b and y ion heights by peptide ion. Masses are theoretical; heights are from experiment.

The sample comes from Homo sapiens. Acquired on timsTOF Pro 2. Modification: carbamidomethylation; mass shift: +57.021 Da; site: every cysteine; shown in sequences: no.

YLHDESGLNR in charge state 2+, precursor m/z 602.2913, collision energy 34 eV
414.214(422) (b3); 459.267(144) (y4); 529.241(30) (b4);
546.299(380) (y5); 658.283(191) (b5); 675.342(266) (y6);
745.315(69) (b6); 790.369(999) (y7); 802.337(90) (b7);
915.421(161) (b8); 927.428(485) (y8); 1029.464(105) (b9);
1040.512(126) (y9)

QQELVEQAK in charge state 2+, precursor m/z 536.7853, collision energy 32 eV
346.208(975) (y3); 475.251(999) (y4); 574.320(606) (y5);
687.404(987) (y6); 816.446(738) (y7)

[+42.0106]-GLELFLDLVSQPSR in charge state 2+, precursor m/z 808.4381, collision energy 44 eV
342.166(999) (b3); 455.250(441) (b4); 487.262(790) (y4);
574.294(964) (y5); 673.363(732) (y6); 786.447(859) (y7);
901.474(500) (y8)

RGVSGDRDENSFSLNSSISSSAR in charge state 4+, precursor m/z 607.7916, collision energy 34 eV
507.252(677) (y5); 543.750(923) (b10²⁺); 572.279(466) (b6);
620.336(719) (y6); 660.800(229) (b12²⁺); 704.316(745) (b13²⁺);
707.368(525) (y7); 760.858(754) (b14²⁺); 793.376(186) (y15²⁺);
794.400(372) (y8); 861.396(610) (b16²⁺); 904.912(999) (b17²⁺);
908.443(677) (y9); 986.454(271) (y18²⁺); 1021.527(643) (y10)

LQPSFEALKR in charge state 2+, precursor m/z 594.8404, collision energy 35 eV
303.214(254) (y2); 426.235(328) (b4); 487.335(232) (y4);
616.378(229) (y5); 763.446(210) (y6); 773.383(114) (b7);
850.478(201) (y7); 947.531(999) (y8)